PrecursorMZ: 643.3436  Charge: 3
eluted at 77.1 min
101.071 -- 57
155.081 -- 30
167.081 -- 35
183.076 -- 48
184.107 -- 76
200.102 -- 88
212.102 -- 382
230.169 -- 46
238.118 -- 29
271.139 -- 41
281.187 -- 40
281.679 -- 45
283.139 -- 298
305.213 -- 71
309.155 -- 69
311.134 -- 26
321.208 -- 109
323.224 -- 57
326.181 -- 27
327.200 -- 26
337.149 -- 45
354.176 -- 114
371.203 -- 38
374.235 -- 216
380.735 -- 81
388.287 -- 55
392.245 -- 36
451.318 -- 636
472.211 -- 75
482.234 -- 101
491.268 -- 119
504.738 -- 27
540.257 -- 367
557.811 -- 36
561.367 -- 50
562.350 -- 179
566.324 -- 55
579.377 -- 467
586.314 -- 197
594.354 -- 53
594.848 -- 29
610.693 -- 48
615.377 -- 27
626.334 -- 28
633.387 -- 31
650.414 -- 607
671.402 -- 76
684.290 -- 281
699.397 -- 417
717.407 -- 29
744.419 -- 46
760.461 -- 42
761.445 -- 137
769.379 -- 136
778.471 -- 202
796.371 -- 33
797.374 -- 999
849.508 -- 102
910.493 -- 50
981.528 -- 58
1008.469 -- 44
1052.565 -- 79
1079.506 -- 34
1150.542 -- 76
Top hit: [+304.2071]-S[+79.9663]PDLPNAAQAQK[+304.2071]
Est. probability: 0.98
Mods: a TMTpro tag on the N-terminus, phosphorylation on S1 and a TMTpro tag on K12
Theoretical neutral mass: 1927.0061 Da
Matched intensity: 77%
Cleavages seen: 9 of 11
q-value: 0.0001
Measured neutral mass: 1927.009 Da
Fragment matches:
101.071 -- 57 = immonium Q
155.081 -- 30 = n/a
167.081 -- 35 = n/a
183.076 -- 48 = n/a
184.107 -- 76 = internal PN-28
200.102 -- 88 = internal AQ
212.102 -- 382 = internal PN
230.169 -- 46 = n/a
238.118 -- 29 = n/a
271.139 -- 41 = internal AAQ
281.187 -- 40 = n/a
281.679 -- 45 = y2-17^2
283.139 -- 298 = internal PNA
305.213 -- 71 = intact tag
309.155 -- 69 = n/a
311.134 -- 26 = n/a
321.208 -- 109 = n/a
323.224 -- 57 = n/a
326.181 -- 27 = n/a
327.200 -- 26 = n/a
337.149 -- 45 = n/a
354.176 -- 114 = internal PNAA
371.203 -- 38 = n/a
374.235 -- 216 = n/a
380.735 -- 81 = n/a
388.287 -- 55 = n/a
392.245 -- 36 = n/a
451.318 -- 636 = y1
472.211 -- 75 = b1
482.234 -- 101 = internal PNAAQ
491.268 -- 119 = n/a
504.738 -- 27 = n/a
540.257 -- 367 = n/a
557.811 -- 36 = y8-17^2
561.367 -- 50 = y2-18
562.350 -- 179 = y2-17
566.324 -- 55 = y8^2
579.377 -- 467 = y2
586.314 -- 197 = b3-98
594.354 -- 53 = n/a
594.848 -- 29 = n/a
610.693 -- 48 = n/a
615.377 -- 27 = n/a
626.334 -- 28 = n/a
633.387 -- 31 = y3-17
650.414 -- 607 = y3
671.402 -- 76 = n/a
684.290 -- 281 = b3
699.397 -- 417 = b4-98
717.407 -- 29 = n/a
744.419 -- 46 = n/a
760.461 -- 42 = y4-18
761.445 -- 137 = y4-17
769.379 -- 136 = a4
778.471 -- 202 = y4
796.371 -- 33 = n/a
797.374 -- 999 = b4
849.508 -- 102 = y5
910.493 -- 50 = b6-98
981.528 -- 58 = b7-98
1008.469 -- 44 = b6
1052.565 -- 79 = b8-98
1079.506 -- 34 = b7
1150.542 -- 76 = b8

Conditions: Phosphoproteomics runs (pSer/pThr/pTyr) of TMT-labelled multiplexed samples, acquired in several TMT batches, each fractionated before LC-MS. The sample: fraction: 1. The peptides result from digestion with trypsin. The method of fragmentation was HCD.